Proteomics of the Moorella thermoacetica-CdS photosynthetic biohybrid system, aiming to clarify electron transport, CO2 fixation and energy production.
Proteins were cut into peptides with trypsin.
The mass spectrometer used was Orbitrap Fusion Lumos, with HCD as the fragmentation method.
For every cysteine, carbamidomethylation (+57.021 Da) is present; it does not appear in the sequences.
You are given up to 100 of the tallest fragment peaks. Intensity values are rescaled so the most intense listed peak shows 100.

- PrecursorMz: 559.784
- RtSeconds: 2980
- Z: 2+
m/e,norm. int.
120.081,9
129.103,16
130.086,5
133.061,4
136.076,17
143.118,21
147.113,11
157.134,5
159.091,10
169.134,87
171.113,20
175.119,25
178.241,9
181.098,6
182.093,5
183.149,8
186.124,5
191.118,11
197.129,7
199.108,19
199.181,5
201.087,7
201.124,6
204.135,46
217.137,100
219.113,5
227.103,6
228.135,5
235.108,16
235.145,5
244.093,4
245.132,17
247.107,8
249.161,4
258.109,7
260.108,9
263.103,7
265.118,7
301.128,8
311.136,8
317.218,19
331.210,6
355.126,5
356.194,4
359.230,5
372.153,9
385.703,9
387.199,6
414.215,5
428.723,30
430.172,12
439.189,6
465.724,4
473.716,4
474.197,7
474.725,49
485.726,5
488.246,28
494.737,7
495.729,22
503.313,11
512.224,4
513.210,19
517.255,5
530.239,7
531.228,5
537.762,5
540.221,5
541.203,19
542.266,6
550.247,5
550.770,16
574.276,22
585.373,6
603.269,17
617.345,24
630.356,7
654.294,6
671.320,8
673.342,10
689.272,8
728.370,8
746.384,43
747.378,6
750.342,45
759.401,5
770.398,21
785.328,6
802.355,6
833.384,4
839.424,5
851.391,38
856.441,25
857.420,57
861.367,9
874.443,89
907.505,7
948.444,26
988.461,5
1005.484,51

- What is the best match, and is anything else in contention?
  IMQENWIGK 90%

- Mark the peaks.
  217.137 [a2]; 874.443 [y7]; 857.420 [y7-17]; 1005.484 [y8]; 204.135 [y2]; 746.384 [y6]; 428.723 [y7-18(2+)]; 617.345 [y5]; 317.218 [y3]; 245.132 [b2]; 129.103 [y1-18]; 430.172 [int(ENW)]; 147.113 [y1]; 159.091 [imm. W]; 372.153 [int(QEN)]; 728.370 [y6-18]; 494.737 [y8-17(2+)]; 802.355 [b6]; 785.328 [b6-17]; 186.124 [y2-18]; 130.086 [y1-17]; 988.461 [y8-17]; 414.215 [int(NWI)]

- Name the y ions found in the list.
  y1, y2, y3, y5, y6, y7 and y8.

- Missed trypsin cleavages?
  None present.